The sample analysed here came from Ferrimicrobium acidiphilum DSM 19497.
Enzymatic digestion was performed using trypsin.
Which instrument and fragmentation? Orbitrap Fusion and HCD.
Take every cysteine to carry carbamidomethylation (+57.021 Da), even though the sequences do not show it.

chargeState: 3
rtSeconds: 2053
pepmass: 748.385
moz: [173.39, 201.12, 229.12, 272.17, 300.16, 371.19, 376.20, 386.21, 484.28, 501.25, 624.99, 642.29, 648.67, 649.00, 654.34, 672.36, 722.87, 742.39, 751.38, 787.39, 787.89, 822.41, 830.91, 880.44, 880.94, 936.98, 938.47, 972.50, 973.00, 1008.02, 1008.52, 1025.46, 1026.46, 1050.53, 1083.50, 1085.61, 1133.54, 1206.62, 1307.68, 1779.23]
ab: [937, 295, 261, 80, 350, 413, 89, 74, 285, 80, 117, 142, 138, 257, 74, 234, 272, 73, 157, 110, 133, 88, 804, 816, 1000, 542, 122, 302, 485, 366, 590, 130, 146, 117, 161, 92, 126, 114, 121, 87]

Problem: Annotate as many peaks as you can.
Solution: 201.12: a2 | 229.12: b2 | 272.17: y2 | 300.16: b3 | 371.19: b4 | 376.20: y6++ | 386.21: y3 | 484.28: b5 | 501.25: y4 | 648.67: y18+++ | 649.00: y18+++ isotope | 654.34: y12++ | 722.87: y13++ | 742.39: precursor-H2O+++ | 751.38: y6 | 787.39: y14++ | 787.89: y14++ isotope | 822.41: y15-NH3++ | 830.91: y15++ | 880.44: y7 | 936.98: y17++ | 972.50: y18++ | 973.00: y18++ isotope | 1008.02: y19++ | 1008.52: y19++ isotope | 1050.53: y9 | 1206.62: y11 | 1307.68: y12

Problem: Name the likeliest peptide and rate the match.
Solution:
#1 DLAALVSEHTGVGIQ(deam)HLDNPR (85%)